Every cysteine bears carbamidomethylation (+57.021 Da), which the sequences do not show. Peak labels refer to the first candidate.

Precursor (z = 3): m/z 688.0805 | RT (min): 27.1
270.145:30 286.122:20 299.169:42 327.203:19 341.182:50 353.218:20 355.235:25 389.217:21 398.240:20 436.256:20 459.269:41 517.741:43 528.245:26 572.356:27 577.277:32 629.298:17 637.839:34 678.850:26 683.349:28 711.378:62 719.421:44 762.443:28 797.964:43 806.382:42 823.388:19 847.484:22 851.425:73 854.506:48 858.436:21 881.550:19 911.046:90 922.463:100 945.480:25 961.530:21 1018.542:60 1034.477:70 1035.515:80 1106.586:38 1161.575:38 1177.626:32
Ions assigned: 327.203 y6-H2O(2+), 355.235 b3, 762.443 y15(2+), 797.964 y16(2+), 854.506 y17(2+), 881.550 y8, 911.046 y18(2+)
Ranking:
1. LQLLASAAGDIKPIPEKLGK 90%
Modified residues: none
Precursor error: -0.1 ppm
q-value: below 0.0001
Source protein: Class II aldolase/adducin domain protein (MXAN_6732, Q1CXM4)
Organism: Myxococcus xanthus
Precursor neutral mass: 2061.220 Da
Order taken from the database: L1-Q2, S6-K12, P13-K20
Further peaks fit a co-eluting peptide: TPAALAYAEVVDR/2 at m/z 688.36, with 270.145 b3, 341.182 b4, 389.217 y3, 851.425 y7, 922.463 y8, 1106.586 y10, 1177.626 y11

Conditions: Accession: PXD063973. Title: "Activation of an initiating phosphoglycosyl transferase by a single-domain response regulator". Taxonomy: Myxococcus xanthus DK 1622. Conditions of this sample: strain: DK1622 background; material: cells. The sample was digested using trypsin. Instrument used: Orbitrap Exploris 480. Fragmentation used: HCD.